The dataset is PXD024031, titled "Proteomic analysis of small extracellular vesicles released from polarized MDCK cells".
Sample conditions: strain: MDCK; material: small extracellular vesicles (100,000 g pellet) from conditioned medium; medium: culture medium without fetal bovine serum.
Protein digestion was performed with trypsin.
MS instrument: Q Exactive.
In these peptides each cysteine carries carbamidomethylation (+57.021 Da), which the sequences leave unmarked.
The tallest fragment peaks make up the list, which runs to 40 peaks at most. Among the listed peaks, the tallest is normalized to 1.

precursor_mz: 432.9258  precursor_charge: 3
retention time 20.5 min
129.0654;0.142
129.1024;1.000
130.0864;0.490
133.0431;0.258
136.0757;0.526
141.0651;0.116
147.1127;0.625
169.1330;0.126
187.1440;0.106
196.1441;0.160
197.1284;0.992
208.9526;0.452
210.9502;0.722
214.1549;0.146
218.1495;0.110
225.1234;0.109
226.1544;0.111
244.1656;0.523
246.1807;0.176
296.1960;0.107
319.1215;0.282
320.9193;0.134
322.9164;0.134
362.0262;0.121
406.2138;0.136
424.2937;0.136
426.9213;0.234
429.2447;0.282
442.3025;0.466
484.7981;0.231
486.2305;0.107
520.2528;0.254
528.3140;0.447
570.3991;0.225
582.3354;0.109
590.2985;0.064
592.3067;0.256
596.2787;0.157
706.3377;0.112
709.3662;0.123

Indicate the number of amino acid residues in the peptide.
Residues: 12.

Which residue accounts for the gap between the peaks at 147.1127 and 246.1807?
The match is valine (V): gap 99.0680, residue mass 99.0684.

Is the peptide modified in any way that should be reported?
No, nothing to report.

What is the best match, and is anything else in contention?
QLSGNNIKPVVK
Confidence: very strong, 99%

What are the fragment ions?
147.11: y1 | 246.18: y2 | 442.30: y4 | 570.40: y5 | 484.80: y9^2 | 528.31: y10^2 | 129.10: y1-H2O | 130.09: y1-NH3 | 424.29: y4-H2O | 225.12: b2-NH3 | 596.28: b6-H2O | 709.37: b7-H2O | 214.15: a2 | 426.92: parent-H2O^3 | 296.20: internal-PVV

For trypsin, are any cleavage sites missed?
No missed cleavages.